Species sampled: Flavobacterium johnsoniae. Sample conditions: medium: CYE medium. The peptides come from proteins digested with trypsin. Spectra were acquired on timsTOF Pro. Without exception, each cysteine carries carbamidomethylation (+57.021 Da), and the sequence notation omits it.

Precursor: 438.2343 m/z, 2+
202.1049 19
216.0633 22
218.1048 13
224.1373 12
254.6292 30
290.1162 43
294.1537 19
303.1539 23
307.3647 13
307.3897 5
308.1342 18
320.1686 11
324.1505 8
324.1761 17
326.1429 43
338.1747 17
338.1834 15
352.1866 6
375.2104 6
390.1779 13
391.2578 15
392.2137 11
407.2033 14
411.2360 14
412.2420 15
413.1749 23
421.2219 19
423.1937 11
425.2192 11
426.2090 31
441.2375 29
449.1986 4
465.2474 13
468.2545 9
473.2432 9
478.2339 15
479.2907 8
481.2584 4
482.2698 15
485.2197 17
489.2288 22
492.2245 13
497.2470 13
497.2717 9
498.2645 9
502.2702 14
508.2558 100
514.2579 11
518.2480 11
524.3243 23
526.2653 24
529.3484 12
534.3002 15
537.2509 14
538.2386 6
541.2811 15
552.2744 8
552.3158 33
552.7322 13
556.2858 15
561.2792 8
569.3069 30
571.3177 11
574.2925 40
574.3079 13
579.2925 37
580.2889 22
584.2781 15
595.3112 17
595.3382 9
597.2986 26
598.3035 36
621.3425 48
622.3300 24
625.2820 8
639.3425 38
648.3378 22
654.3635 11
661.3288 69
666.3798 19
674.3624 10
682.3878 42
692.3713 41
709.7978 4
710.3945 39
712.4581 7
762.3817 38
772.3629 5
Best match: LTSHLSAF
How sure: 99%
Modifications: none; Calculated mass: 874.4549 Da; Explained intensity: 31%; Cleavages seen: 6 of 7; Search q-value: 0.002; Precursor neutral mass: 874.454 Da; Cleavage: one end was not made by the enzyme
Peak identities:
308.1342: internal-TSH-18
320.1686: internal-SHL-18
324.1505: y3
326.1429: internal-TSH
338.1834: internal-SHL
421.2219: b4-18
534.3002: b5-18
552.3158: b5
556.2858: y5-18
574.2925: y5
621.3425: b6-18
639.3425: b6
661.3288: y6
682.3878: a7
692.3713: b7-18
710.3945: b7
762.3817: y7